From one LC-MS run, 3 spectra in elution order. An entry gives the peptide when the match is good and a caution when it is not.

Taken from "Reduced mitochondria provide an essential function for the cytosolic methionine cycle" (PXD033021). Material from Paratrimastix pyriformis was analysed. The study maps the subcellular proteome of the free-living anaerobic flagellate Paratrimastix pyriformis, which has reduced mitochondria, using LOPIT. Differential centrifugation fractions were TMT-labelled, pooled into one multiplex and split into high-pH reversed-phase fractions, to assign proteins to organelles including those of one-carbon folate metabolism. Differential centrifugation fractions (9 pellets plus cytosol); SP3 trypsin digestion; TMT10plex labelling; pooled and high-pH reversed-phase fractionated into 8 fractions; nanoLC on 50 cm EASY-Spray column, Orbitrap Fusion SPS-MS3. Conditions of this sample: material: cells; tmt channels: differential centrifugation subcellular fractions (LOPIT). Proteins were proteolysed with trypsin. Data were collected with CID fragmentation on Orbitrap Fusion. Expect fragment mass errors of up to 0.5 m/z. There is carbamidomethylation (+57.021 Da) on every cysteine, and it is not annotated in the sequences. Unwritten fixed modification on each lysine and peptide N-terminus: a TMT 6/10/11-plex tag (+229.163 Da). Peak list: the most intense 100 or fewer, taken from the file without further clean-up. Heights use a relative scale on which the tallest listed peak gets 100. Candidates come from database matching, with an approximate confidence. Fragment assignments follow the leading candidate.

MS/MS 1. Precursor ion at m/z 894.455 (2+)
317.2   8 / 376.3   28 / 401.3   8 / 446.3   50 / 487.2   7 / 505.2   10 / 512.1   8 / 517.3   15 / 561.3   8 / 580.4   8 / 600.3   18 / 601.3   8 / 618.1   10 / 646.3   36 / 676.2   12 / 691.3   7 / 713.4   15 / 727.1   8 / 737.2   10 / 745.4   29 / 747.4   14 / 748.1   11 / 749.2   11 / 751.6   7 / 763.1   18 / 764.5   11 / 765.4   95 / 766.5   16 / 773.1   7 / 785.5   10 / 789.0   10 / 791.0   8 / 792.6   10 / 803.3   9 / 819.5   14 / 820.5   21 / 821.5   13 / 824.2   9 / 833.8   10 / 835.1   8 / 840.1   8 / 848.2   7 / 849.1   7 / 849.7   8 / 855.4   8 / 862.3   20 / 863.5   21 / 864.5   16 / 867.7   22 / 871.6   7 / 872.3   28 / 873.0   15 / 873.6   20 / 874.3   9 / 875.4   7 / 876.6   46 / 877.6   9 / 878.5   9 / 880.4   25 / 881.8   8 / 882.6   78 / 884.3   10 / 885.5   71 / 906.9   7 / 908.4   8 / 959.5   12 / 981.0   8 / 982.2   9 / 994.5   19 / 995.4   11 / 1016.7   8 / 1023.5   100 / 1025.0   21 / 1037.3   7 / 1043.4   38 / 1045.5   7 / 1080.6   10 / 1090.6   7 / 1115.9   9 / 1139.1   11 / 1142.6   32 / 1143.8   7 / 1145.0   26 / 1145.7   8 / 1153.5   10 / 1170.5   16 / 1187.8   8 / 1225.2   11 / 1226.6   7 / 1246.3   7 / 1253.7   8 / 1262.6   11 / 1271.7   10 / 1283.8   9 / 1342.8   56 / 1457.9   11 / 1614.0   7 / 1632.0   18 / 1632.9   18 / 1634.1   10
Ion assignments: 317.2 -> y3, 505.2 -> y5, 765.4 -> y7, 880.4 -> y8, 1043.4 -> y9, 1142.6 -> y10, 1271.7 -> y11, 1342.8 -> y12, 446.3 -> b2, 517.3 -> b3, 646.3 -> b4, 745.4 -> b5, 908.4 -> b6, 1023.5 -> b7, 1170.5 -> b8, 1614.0 -> b13, 401.3 -> y4-NH3, 487.2 -> y5-H2O, 600.3 -> y6-H2O, 747.4 -> y7-H2O, 1253.7 -> y11-H2O, 1153.5 -> b8-NH3, 885.5 -> precursor-H2O^2, 766.5 -> y7 iso1, 1143.8 -> y10 iso1
Sequence: TN(+0.98)AEVYDFLSTAAR [99%]

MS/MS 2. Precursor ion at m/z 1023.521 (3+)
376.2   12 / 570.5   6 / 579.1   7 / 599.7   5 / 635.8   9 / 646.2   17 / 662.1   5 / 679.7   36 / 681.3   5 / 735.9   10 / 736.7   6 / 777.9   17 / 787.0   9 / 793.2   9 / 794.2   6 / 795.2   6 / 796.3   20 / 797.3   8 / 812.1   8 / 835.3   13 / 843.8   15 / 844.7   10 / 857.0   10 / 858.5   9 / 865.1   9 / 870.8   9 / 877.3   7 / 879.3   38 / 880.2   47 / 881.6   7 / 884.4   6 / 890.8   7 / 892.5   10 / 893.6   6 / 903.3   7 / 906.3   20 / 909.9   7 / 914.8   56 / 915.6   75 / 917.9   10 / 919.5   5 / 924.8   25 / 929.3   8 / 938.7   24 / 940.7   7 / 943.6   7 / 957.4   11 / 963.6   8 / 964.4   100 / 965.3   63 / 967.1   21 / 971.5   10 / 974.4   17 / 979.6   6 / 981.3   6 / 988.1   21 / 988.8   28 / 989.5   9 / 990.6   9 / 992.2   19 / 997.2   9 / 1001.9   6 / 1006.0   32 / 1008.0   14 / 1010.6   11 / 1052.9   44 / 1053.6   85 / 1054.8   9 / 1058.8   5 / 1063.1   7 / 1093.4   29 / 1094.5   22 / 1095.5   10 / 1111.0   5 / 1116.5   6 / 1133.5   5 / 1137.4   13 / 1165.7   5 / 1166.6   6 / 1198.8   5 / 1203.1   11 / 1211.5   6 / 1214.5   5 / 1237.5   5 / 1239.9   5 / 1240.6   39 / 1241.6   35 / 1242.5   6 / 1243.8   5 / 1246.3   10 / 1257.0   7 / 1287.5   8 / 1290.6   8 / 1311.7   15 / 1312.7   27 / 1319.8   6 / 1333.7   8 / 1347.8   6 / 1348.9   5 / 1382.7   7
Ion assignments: 376.2 -> y1, 796.3 -> y5, 964.4 -> y7, 1093.4 -> y8, 1240.6 -> y9, 1382.7 -> y11, 1006.0 -> y17^2, 858.5 -> b5, 971.5 -> b6, 679.7 -> b10^2, 735.9 -> b11^2, 843.8 -> b13^2, 879.3 -> b14^2, 914.8 -> b15^2, 988.8 -> b16^2, 1052.9 -> b17^2, 1137.4 -> b19^2, 1246.3 -> b21^2, 1211.5 -> b9-NH3, 1311.7 -> b22^2 or y10, 797.3 -> y5 iso1, 965.3 -> y7 iso1, 1094.5 -> y8 iso1, 1241.6 -> y9 iso1
Sequence: AYHEQLSVAEITN(+0.98)AAFEPASMMAK [65%]; or something else [35%]

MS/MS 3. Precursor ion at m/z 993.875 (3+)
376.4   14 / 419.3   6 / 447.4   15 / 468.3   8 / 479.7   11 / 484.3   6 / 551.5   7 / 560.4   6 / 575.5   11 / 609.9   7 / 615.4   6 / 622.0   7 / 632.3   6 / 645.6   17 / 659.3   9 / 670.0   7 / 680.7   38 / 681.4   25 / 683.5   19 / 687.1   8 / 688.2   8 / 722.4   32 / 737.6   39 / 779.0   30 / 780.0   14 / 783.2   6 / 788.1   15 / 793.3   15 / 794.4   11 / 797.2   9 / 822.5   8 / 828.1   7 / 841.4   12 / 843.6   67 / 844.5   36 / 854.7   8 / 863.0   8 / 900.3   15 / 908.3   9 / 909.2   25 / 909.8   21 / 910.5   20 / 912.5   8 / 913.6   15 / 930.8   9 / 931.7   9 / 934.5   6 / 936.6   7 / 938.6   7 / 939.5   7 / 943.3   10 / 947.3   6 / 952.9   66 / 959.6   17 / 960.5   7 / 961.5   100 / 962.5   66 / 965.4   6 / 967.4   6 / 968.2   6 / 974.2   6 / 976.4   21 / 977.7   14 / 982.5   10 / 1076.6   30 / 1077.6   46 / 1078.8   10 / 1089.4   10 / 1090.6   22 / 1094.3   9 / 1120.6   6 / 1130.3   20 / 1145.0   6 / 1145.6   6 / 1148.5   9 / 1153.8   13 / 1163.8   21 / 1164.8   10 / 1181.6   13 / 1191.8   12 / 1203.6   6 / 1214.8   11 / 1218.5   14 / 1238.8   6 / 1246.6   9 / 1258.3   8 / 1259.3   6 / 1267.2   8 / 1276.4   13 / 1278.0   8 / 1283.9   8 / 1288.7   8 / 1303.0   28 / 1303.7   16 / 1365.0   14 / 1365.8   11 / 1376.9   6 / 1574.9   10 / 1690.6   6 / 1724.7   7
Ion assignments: 722.4 -> y4, 793.3 -> y5, 961.5 -> y7, 1076.6 -> y8, 1278.0 -> y23^2, 976.4 -> b8, 1218.5 -> b10, 680.7 -> b12^2, 737.6 -> b13^2, 1574.9 -> b14, 788.1 -> b14^2, 909.2 -> b16^2, 952.9 -> b17^2, 1094.3 -> b20^2, 1203.6 -> b22^2, 1267.2 -> b23^2, 1145.6 -> y9-H2O, 779.0 -> b14-H2O^2, 843.6 -> b15-H2O^2, 1120.6 -> b21-H2O^2, 1258.3 -> b23-H2O^2, 962.5 -> y7 iso1
Sequence: VPASAYSAIEAALTQ(+0.98)LSDPAAFQAK [90%]